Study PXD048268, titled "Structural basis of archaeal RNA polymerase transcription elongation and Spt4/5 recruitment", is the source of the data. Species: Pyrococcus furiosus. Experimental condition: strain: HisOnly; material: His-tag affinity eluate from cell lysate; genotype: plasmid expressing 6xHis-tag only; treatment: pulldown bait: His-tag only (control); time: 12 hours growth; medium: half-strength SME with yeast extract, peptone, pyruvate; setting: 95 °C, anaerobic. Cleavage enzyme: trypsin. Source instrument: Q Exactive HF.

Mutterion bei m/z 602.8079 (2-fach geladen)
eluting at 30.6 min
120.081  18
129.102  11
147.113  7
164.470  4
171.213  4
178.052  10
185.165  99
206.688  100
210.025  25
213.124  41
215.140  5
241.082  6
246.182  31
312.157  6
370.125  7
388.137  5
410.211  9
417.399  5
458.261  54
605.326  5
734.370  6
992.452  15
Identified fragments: F immonium (120.081); y1-H2O (129.102); y1 (147.113); a2 (185.165); y2 (246.182); internal PDV (312.157); internal EEE-H2O (370.125); internal EEE (388.137); y4 (458.261); y5 (605.326); y6 (734.370); y8 (992.452)
Rank 1: VIEEEFPDVK (high)
Mods: none
Formula: C55H85N11O19
Precursor error: -0.9 ppm
Share of listed intensity explained: 56%
Bonds covered: 6 of 9
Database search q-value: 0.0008
Source protein: 3-hydroxy-3-methylglutaryl coenzyme A reductase (PF1848, Q8TZX7)
Organism: Pyrococcus furiosus
Observed mass: 1203.601 Da
Stretches of unproven order: V1-I2, P7-D8